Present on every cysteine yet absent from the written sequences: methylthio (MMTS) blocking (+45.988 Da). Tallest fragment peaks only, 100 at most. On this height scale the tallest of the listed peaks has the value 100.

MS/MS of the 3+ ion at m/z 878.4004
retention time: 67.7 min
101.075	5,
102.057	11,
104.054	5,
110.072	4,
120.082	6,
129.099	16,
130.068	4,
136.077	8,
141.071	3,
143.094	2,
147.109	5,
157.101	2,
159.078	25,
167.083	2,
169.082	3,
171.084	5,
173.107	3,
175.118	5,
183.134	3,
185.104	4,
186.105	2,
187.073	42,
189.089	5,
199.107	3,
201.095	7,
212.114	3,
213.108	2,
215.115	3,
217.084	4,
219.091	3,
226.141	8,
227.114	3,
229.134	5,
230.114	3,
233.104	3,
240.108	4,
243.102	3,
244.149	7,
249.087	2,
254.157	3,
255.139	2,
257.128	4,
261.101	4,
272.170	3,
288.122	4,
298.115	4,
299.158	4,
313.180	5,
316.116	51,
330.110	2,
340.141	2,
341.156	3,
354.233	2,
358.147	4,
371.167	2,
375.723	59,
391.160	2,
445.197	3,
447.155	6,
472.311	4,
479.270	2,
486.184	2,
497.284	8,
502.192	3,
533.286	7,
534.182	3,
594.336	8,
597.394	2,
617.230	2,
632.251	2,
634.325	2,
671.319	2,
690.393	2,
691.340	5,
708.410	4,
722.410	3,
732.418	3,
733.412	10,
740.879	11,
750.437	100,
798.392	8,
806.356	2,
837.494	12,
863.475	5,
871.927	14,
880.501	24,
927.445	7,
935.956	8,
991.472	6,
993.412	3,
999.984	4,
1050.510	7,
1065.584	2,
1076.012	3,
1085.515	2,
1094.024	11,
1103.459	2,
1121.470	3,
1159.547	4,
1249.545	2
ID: DAEMSTQQFDVNSDLSDPRPQPR (prob. 99%)
Modifications: none | Theoretical neutral mass: 2632.1824 Da | Error: -1.1 ppm | Explained intensity: 61%
Marked peaks: {"175.118": "y1 +R", "272.170": "y2 +P", "497.284": "y4 +PQ", "750.437": "y6 +PR", "375.723": "y6++", "1065.584": "y9 +LSD", "634.325": "y11++ +SD", "691.340": "y12++ +N", "740.879": "y13++ +V", "798.392": "y14++ +D", "871.927": "y15++ +F", "935.956": "y16++ +Q", "999.984": "y17++ +Q", "1050.510": "y18++ +T", "1094.024": "y19++ +S", "1159.547": "y20++ +M", "187.073": "b2 +DA", "316.116": "b3 +E", "447.155": "b4 +M", "534.182": "b5 +S", "479.270": "y4-H2O", "733.412": "y6-NH3", "927.445": "y16-NH3++", "991.472": "y17-NH3++", "1085.515": "y19-NH3++", "159.078": "a2", "288.122": "a3", "189.089": "int(ST)", "230.114": "int(TQ)", "391.160": "int(QFD)", "102.057": "immonium E", "104.054": "immonium M", "120.082": "immonium F"}

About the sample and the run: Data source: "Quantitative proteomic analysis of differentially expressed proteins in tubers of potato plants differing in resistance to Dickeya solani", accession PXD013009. Biological source: Solanum tuberosum. The study compares tuber proteomes of potato cultivars and diploid Solanum hybrid clones that are highly resistant or susceptible to the soft-rot bacterium Dickeya solani. Tubers were wounded and inoculated with bacteria, mock-inoculated with water, or left intact, and sampled 8 hours later for label-free proteomics. Sample conditions: material: tuber tissue. Digestion was done with trypsin. The mass spectrometer was Q Exactive.